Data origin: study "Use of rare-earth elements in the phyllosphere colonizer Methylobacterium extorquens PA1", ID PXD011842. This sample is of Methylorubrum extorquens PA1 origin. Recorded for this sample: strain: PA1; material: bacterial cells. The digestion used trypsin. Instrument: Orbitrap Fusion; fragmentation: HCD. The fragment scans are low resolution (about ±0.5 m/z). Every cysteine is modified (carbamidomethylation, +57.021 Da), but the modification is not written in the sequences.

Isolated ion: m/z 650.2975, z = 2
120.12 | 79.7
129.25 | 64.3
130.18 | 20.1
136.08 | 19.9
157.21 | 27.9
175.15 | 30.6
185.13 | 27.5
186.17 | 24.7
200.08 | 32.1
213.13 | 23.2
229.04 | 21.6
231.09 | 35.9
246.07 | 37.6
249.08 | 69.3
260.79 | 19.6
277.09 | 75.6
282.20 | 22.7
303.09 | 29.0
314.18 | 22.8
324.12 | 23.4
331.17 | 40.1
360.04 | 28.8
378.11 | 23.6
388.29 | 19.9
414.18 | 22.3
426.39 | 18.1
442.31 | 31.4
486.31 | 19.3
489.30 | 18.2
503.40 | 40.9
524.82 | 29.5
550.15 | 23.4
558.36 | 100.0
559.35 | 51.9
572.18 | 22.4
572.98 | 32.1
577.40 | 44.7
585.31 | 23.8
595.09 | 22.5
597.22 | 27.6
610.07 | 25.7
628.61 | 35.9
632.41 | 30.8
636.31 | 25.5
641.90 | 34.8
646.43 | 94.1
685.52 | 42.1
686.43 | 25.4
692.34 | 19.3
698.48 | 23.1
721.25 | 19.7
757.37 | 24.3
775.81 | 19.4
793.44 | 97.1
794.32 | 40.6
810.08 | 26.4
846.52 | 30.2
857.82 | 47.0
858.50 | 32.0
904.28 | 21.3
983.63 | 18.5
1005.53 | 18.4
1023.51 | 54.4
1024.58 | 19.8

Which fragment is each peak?
793.44 is y7; 646.43 is y6; 277.09 is b2; 249.08 is a2; 1023.51 is y9; 559.35 is y5; 794.32 is y7 iso1; 246.07 is y2; 175.15 is y1; 157.21 is y1-H2O; 636.31 is b5-H2O; 378.11 is b3; 1024.58 is y9 iso1; 1005.53 is y9-H2O; 489.30 is b4-H2O

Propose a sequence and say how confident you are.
{"FETEFSPTDAR": "very strong, 99%"}

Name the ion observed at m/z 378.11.
m/z 378.11 is assigned as b3, that is, the first 3 residues (FET), charge 1+.

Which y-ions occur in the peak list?
y1, y2, y5, y6, y7 and y9.